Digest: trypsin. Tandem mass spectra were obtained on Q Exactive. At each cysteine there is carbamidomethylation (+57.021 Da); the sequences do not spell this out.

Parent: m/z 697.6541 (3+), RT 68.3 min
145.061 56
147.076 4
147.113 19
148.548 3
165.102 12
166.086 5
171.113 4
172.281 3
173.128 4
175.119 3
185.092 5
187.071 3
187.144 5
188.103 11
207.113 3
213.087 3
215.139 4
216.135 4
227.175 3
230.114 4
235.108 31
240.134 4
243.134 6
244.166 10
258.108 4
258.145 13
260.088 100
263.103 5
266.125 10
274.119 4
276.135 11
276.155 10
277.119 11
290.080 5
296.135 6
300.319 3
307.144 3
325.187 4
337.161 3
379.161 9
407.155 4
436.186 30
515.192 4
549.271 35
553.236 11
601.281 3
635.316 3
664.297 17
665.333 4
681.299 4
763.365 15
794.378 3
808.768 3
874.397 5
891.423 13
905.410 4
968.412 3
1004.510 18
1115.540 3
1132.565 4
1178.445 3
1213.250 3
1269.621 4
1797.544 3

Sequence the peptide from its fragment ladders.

Precursor neutral mass is 2089.940 Da (m/z 697.6541, charge state 3+).

y series, C-terminal end first, starting from the mass of water plus a proton (19.018):
y1 147.113: +128.095 = K
y2 276.155: +129.042 = E
y3 436.186: +160.031 = C(+57.02)
y4 549.271: +113.085 = L/I
y5 664.297: +115.026 = D
y6 763.365: +99.068 = V
y7 891.423: +128.058 = Q
y8 1004.510: +113.087 = L/I
y9 1132.565: +128.055 = Q
y10 1269.621: +137.056 = H
From the last y ion to the whole peptide (MH+): 821.33 = a gap, not read here

b series from the N-terminal end, starting value H+ (1.007):
b2 145.061: +144.054 = a gap that could be G + S
b3 260.088: +115.027 = D
b4 407.155: +147.067 = F

The complement of y 1269.621 lies 415.18 from b 407.155: a gap, not read here

What the steps support is <144.054>DF<415.18>HQLQVDLCEK; they leave the rest open. Mass does not tell L from I, so L stands for either.

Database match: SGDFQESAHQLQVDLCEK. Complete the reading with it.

SG weighs 144.053, for the gap of 144.054.
QESA weighs 415.170, for the gap of 415.18.
Total: 2089.937 Da calculated, 2089.940 Da from the precursor.

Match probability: 99%
Annotated peaks:
b2: 145.06
y1: 147.11
int. QE-CO: 230.11
int. DF-CO: 235.11
int. QE: 258.11
y2-H2O: 258.15
b3: 260.09
int. DF: 263.10
int. HQ: 266.13
int. FQ: 276.14
y2: 276.16
int. CE: 290.08
int. SAH: 296.14
int. AHQ: 337.16
a4: 379.16
b4: 407.16
y3: 436.19
y4: 549.27
y10^2: 635.32
y5: 664.30
y6: 763.37
y7-NH3: 874.40
y7: 891.42
y8: 1004.51
y9-NH3: 1115.54
y9: 1132.57
y10: 1269.62